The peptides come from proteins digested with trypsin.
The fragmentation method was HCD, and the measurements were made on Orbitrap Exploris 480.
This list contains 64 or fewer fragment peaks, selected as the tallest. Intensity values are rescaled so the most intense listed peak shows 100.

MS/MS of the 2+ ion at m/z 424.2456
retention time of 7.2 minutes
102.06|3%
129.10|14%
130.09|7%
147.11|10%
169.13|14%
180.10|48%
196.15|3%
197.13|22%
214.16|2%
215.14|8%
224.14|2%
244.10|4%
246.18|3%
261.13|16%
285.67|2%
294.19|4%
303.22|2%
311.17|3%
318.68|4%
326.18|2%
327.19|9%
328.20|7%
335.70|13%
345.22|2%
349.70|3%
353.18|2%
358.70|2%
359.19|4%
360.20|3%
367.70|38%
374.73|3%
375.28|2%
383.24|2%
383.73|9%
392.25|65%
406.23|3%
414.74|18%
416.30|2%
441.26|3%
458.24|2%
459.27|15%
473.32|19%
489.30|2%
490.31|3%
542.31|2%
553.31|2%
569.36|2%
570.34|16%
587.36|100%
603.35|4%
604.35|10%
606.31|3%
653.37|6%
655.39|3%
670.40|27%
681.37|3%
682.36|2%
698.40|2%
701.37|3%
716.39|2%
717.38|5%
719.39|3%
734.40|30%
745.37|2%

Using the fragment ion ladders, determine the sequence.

The precursor m/z of 424.2456 at charge 2+ translates to a neutral mass of 846.477 Da.

y series, read from the C-terminus, starting from water plus a proton (19.018):
y1 147.11: +128.09 = K
y2 303.22: +156.11 = R
y3 416.30: +113.08 = L/I
y4 473.32: +57.02 = G
y5 587.36: +114.04 = N
y6 734.40: +147.04 = M(+15.99)
Gap from the last y ion to MH+: 113.08 = L/I

b series from the N-terminal end, starting value H+ (1.007):
b2 261.13: +260.12 = possibly L/I + M(+15.99), or P + Y (order not shown)
b? 701.37: +440.24 = a gap, not read here
From the last b ion to the whole peptide (MH+ - H2O): 128.10 = K

The peptide matched here is LM(+15.99)NGLRK; its mass is calculated as 846.475 Da. Note that the steps do not separate L from I.

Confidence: 0.99
Ion assignments:
y1	147.11
y2	303.22
y3	416.30
y4	473.32
y5	587.36
y6	734.40
y6++	367.70
b2	261.13
b6	701.37
y1-H2O	129.10
y1-NH3	130.09
y5-NH3	570.34
y5-NH3++	285.67
y6-CH4SO	670.40
y6-NH3	717.38
y6-CH4SO++	335.70
y6-NH3++	359.19
b2-CH4SO	197.13
b3-CH4SO	311.17
parent-CH4SO++	392.25
internal NGLR	441.26